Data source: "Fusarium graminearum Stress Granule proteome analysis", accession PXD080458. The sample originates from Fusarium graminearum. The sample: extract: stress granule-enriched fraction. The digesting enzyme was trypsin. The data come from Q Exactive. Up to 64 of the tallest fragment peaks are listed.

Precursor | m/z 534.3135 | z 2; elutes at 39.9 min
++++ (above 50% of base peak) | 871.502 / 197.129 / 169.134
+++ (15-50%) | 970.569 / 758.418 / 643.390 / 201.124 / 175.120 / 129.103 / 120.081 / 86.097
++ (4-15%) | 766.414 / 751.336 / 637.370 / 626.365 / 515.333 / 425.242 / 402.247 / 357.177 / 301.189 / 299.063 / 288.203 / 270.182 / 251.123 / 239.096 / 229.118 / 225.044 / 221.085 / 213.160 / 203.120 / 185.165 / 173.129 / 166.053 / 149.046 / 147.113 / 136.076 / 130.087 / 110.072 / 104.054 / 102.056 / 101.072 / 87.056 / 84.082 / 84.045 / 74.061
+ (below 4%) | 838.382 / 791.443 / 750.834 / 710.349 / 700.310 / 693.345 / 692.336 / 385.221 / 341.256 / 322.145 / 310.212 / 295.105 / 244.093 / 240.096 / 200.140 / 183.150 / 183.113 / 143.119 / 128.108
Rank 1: PVIDQINLR (prob. 99%)
Cleavages seen: 8 of 8; Source protein: GCS light chain (FUG_LOCUS506485, A0A2H3H1I5); Location: 209-217; Taxon: Gibberella zeae; Precursor neutral mass: 1066.612 Da; Order not fixed by the main ion series: none
Matched peaks:
y1	175.12
y2	288.20
y3	402.25
y4	515.33
y5	643.39
y6	758.42
y7	871.50
y8	970.57
b2	197.13
b3	310.21
b4	425.24
y3-NH3	385.22
y5-NH3	626.37
a2	169.13
internal VI-CO	185.17
internal ID-CO	201.12
internal VI	213.16
internal ID	229.12
internal DQ	244.09
internal IDQ	357.18
imm. Q-NH3	84.05
imm. L/I	86.10
imm. N	87.06
imm. Q	101.07